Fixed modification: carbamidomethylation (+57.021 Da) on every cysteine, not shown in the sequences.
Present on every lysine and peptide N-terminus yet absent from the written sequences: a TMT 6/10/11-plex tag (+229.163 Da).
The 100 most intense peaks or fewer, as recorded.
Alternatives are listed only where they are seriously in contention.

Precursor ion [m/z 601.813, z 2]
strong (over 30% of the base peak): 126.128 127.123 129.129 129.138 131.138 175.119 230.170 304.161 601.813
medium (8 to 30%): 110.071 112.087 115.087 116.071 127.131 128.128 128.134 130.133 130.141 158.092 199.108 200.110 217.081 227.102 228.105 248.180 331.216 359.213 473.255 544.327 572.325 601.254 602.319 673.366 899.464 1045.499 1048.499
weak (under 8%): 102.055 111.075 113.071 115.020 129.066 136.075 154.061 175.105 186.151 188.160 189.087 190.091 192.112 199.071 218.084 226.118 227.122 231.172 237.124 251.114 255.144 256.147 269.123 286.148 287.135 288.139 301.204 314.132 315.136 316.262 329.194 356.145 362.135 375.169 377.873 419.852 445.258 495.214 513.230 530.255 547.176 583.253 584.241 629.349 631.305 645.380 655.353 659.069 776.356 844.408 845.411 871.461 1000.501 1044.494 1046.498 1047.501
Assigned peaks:
y1+ +R	175.119
y2+ +E	304.161
y4+ +PE	530.255
y5+ +T	631.305
y7+ +NV	844.408
b1+ +E	359.213
b2+ +N	473.255
b3+ +V	572.325
b4+ +T	673.366
b6+ +PE	899.464
y1-NH3+	158.092
y2-H2O+	286.148
y2-NH3+	287.135
y4-NH3+	513.230
b4-H2O+	655.353
a1+	331.216
a2+	445.258
a3+	544.327
a4+	645.380
precursor++	601.813
TP internal	199.108
PE internal	227.102
PEE internal	356.145
Imm-E	102.055
Imm-R-NH3	112.087
cleaved tag	230.170
reporter ion	126.128
reporter ion	127.123
reporter ion	127.131
reporter ion	128.128
reporter ion	128.134
reporter ion	129.129
reporter ion	129.138
reporter ion	130.133
reporter ion	130.141
reporter ion	131.138
PE internal isotope	228.105
cleaved tag isotope	231.172
precursor++ isotope	602.319
y7+ isotope	845.411
Top hit: ENVTPEER - almost certain
Elemental formula: C47[13C]4H84N13[15N]O19 | Theoretical neutral mass: 1201.6142 Da | Explained intensity: 73% | Bond coverage: 6 of 7 | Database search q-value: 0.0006 | Protein: Serpin A3-8 (SERPINA3-8, A6QPQ2) | Residues: 28-35 | Taxon: Bos taurus | Precursor neutral mass: 1201.611 Da | Residues whose order the peaks leave open: P5-E6

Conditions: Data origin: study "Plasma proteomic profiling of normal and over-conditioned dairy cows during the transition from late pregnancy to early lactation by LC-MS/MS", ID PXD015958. The sample is from Bos taurus. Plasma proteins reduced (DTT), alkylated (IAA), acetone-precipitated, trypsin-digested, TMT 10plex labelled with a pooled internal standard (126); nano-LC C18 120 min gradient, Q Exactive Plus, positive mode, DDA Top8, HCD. Experimental condition: strain: Holstein; material: blood plasma. enzyme=trypsin. Instrument used: Q Exactive Plus.